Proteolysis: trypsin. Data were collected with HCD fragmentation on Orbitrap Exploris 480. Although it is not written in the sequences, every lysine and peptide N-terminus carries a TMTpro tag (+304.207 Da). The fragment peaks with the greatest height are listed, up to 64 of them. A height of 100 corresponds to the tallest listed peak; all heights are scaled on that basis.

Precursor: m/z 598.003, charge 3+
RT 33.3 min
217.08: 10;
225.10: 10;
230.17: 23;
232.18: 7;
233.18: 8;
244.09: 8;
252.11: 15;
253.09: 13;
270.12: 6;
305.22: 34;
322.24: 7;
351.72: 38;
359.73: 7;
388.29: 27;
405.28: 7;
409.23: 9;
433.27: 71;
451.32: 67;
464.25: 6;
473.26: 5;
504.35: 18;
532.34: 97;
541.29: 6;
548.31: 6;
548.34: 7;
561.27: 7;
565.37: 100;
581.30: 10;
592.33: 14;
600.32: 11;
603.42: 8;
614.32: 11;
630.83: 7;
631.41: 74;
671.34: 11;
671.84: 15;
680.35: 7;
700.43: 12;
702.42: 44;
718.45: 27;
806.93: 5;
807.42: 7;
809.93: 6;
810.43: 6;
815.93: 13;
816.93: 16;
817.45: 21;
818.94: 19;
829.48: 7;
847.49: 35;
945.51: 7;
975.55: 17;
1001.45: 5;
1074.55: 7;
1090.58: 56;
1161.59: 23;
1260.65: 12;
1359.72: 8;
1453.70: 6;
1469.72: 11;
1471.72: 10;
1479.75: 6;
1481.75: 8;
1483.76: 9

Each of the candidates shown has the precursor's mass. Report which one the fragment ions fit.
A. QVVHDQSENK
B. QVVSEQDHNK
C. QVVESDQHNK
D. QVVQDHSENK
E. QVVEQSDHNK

Option B, QVVSEQDHNK.

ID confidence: 0.99
Interpreted peaks:
217.08  int SE
225.10  int DH-CO
244.09  int QD
252.11  int HN
253.09  int DH
305.22  intact tag
351.72  y3++
405.28  a1
409.23  y4++
433.27  b1
451.32  y1
464.25  y5-H2O++
473.26  y5++
504.35  a2
532.34  b2
548.34  y2-NH3
565.37  y2
581.30  y7++
592.33  p-NH3+++
603.42  a3
614.32  b8++
630.83  y8++
631.41  b3
671.34  b9++
671.84  b9++ iso1
700.43  b4-H2O
702.42  y3
718.45  b4
817.45  y4
829.48  b5-H2O
847.49  b5
945.51  y5
975.55  b6
1074.55  y6
1090.58  b7
1161.59  y7
1260.65  y8
1359.72  y9